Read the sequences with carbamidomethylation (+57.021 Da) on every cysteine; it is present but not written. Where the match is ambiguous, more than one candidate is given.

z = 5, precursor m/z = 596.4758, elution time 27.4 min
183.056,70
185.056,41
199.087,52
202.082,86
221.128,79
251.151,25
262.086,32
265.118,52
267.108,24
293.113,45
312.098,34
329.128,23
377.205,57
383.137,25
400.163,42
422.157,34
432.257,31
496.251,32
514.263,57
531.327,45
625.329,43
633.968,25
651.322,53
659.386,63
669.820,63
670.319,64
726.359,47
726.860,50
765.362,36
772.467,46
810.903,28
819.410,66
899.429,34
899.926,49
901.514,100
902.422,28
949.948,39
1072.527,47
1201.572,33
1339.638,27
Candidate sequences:
#1 GNERPSGSGLNGGSGFSYGVSSNSLSYLPM [60%]
#2 other [40%]
Assignments: 1339.638 is y27^2

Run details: Protein cleavage by trypsin. Setup: Q Exactive, HCD.